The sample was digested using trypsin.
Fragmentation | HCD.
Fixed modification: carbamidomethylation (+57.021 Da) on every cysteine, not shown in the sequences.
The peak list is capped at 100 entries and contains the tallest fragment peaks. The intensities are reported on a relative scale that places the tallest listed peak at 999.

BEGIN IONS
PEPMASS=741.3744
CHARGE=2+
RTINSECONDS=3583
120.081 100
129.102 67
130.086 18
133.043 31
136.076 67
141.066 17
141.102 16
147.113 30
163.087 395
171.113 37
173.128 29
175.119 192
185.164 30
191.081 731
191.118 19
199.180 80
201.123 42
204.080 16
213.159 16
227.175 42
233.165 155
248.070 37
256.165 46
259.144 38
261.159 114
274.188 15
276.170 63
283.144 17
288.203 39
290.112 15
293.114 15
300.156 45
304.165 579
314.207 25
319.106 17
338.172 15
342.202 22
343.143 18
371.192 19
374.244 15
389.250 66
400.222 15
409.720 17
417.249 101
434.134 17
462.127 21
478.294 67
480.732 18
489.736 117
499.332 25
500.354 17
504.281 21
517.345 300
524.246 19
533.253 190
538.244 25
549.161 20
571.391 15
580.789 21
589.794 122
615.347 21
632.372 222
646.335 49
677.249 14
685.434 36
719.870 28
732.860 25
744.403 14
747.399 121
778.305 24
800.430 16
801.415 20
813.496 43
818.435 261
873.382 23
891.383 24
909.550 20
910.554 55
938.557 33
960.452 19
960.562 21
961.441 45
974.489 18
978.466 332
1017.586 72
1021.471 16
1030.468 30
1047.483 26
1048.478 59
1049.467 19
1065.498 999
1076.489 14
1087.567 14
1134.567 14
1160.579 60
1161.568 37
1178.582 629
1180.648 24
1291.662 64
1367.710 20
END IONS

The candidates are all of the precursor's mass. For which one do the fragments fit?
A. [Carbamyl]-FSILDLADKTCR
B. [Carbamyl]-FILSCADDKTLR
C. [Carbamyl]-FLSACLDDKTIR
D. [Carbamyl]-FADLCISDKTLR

Option B: [Carbamyl]-FILSCADDKTLR. A count of matched b and y ions gives 7 for A, 20 for B, 12 for C and 8 for D.

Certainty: firm, 99%
Fragment ions: 120.081 is immonium F, 133.043 is immonium C(cam), 163.087 is a1, 173.128 is internal LS-CO, 175.119 is y1, 191.081 is b1, 199.180 is internal IL-CO, 201.123 is internal LS, 227.175 is internal IL, 248.070 is internal SC, 276.170 is a2, 288.203 is y2, 304.165 is b2, 314.207 is internal ILS, 319.106 is internal SCA, 389.250 is y3, 409.720 is y7^2+, 417.249 is b3, 434.134 is internal SCAD, 462.127 is internal CADD, 480.732 is y8-H2O^2+, 489.736 is y8^2+, 499.332 is y4-H2O, 504.281 is b4, 517.345 is y4, 524.246 is y9-H2O^2+, 533.253 is y9^2+, 538.244 is b9-H2O^2+, 580.789 is y10-H2O^2+, 589.794 is y10^2+, 615.347 is y5-NH3, 632.372 is y5, 646.335 is y11^2+, 732.860 is p-NH3^2+, 747.399 is y6, 800.430 is y7-H2O, 801.415 is y7-NH3, 818.435 is y7, 960.452 is y8-H2O, 961.441 is y8-NH3, 978.466 is y8, 1047.483 is y9-H2O, 1048.478 is y9-NH3, 1065.498 is y9, 1160.579 is y10-H2O, 1178.582 is y10, 1291.662 is y11